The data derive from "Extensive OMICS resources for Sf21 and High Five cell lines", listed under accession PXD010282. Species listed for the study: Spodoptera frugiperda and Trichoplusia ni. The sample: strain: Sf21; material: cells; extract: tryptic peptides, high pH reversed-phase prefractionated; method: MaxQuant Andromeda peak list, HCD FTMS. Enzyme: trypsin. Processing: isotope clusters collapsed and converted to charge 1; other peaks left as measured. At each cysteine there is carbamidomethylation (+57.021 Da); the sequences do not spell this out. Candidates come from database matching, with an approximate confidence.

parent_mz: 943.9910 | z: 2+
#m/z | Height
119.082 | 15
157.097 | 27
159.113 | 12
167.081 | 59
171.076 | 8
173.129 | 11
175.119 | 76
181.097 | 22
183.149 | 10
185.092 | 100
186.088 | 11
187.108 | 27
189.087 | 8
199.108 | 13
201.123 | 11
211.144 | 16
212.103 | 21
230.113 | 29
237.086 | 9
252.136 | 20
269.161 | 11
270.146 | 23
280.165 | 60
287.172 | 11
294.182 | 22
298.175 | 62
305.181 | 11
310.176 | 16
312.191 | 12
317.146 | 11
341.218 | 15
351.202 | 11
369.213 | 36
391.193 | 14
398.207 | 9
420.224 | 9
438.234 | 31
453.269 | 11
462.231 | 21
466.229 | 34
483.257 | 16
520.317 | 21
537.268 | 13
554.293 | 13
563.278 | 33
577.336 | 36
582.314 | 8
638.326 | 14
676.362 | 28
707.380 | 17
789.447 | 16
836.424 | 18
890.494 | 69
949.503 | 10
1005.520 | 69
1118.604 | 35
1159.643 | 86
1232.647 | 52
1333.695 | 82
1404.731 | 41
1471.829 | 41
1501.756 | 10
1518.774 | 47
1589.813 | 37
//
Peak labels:
  175.119 y1
  391.193 y3
  462.231 y4
  563.278 y5
  676.362 y6
  789.447 y7
  890.494 y8
  1005.520 y9
  1118.604 y10
  1232.647 y11
  1333.695 y12
  1404.731 y13
  1518.774 y14
  1589.813 y15
  185.092 b2
  298.175 b3
  369.213 b4
  483.257 b5
  554.293 b6
  1501.756 y14-NH3
  167.081 b2-H2O
  280.165 b3-H2O
  351.202 b4-H2O
  466.229 b5-NH3
  537.268 b6-NH3
  157.097 a2
  341.218 a4
  173.129 int SI-CO
  186.088 int AN
  201.123 int SI
Top hit: PSIANATNIDTLLTATDR
Posterior probability: 0.99
Competing matches: none found
Precursor mass error: -3.7 ppm
Matched intensity: 63%
Backbone bonds with an ion: 15 of 17
Measured neutral mass: 1885.967 Da
Order taken from the database: P1-S2, T16-D17